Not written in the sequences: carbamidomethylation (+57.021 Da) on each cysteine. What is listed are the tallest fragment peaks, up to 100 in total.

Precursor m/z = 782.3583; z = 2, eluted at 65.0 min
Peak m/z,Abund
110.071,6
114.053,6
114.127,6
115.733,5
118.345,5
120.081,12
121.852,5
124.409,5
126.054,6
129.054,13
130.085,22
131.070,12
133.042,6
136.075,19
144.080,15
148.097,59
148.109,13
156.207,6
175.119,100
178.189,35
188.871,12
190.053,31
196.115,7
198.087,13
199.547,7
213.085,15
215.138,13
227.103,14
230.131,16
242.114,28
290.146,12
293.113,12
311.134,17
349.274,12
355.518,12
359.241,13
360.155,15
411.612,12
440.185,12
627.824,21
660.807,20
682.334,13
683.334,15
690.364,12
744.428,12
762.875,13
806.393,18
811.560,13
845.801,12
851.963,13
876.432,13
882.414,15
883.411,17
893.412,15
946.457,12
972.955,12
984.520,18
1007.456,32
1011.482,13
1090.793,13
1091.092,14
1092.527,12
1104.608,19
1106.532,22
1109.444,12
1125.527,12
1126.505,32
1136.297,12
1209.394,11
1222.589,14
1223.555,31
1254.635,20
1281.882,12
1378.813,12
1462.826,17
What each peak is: 175.119: y1 +R | 290.146: y2 +D | 893.412: y8 | 1007.456: y9 +N | 1106.532: y10 +V | 114.053: b1 +[Acetyl]-A | 242.114: b2 +Q | 360.155: y3-NH3 | 311.134: b3-H2O | 133.042: Imm-C(cam)
Possible sequences:
1) [Acetyl]-AQSEVNSVCVASDR - 0.99
Mods: acetylation on the N-terminus
Calculated monoisotopic mass: 1562.6995 Da
Mass error: +1.6 ppm
Intensity explained: 21%
Cleavages seen: 7 of 13
Source protein: TATA box-binding protein-associated factor RNA polymerase I subunit D (Taf1d, Q9D4V4)
Measured neutral mass: 1562.702 Da

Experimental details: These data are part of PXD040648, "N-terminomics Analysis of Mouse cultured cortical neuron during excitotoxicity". Sample origin: Mus musculus. Experimental condition: strain: C57BL/6; material: primary cortical neurons (embryonic, 7 days in vitro); medium: neurobasal medium with B27; extract: N-terminal peptide enrichment (TAILS); fraction: fraction 1. Cleavage enzyme: trypsin. Mass spectrometer LTQ Orbitrap, fragmentation HCD.